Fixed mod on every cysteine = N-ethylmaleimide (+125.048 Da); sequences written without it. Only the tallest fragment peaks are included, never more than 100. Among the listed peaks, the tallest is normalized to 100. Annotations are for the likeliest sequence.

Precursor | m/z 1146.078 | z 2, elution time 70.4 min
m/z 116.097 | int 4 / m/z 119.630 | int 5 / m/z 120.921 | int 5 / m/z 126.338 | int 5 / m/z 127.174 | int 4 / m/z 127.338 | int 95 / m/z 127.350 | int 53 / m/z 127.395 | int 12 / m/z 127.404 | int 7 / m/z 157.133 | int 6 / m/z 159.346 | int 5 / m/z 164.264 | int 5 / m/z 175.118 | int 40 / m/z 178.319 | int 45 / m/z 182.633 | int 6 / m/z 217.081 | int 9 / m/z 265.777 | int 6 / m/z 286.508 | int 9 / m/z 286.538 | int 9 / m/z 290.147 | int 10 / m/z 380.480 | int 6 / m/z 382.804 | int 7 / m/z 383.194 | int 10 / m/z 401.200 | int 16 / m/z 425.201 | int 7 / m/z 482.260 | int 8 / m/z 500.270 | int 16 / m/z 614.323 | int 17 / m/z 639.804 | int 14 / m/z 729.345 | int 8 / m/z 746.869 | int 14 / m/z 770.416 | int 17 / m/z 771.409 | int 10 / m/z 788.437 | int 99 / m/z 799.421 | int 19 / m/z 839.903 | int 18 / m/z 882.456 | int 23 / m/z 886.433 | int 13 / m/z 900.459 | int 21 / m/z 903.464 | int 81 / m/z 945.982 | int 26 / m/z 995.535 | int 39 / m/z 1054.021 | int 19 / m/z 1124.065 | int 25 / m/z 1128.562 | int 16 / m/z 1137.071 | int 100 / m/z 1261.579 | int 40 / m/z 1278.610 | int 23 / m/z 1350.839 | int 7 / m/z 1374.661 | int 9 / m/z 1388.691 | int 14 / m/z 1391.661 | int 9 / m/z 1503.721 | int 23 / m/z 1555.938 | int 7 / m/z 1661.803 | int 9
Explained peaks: 175.118 [y(1) +R]; 290.147 [y(2) +D]; 788.437 [y(7)]; 903.464 [y(8) +D]; 1278.610 [y(11) +PYD]; 639.804 [y(11)++]; 746.869 [y(13)++ +TL]; 839.903 [y(15)++ +GE]; 945.982 [y(17)++ +VL]; 1054.021 [y(19)++ +SE]; 401.200 [b(4)]; 500.270 [b(5) +V]; 799.421 [b(8) +LGE]; 900.459 [b(9) +T]; 1388.691 [b(13)]; 1503.721 [b(14) +D]; 1661.803 [b(16) +TG]; 770.416 [y(7)-H2O]; 771.409 [y(7)-NH3]; 886.433 [y(8)-NH3]; 1261.579 [y(11)-NH3]; 1374.661 [y(12)-NH3]; 383.194 [b(4)-H2O]; 482.260 [b(5)-H2O]; 882.456 [b(9)-H2O]; 995.535 [b(10)-H2O]; 157.133 [a(2)]; 1137.071 [parent-H2O++]; 217.081 [internal-SE]
Leading candidate: ALSEVLGETLPYDDTGALRDR
Probability: 50%
Next best: ALSEVLGETLPYDDTGAIRDR, probability 50%
The I/L forms fit the peaks equally well.

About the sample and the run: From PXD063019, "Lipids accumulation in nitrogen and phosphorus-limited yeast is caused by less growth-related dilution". Species listed for the study: Yarrowia lipolytica and Rhodotorula toruloides. Sample details: strain: IFO0880; material: cells; method: label-free data-dependent acquisition, Orbitrap Fusion Lumos. The proteins underwent trypsin digestion. Note that fragmentation was by HCD.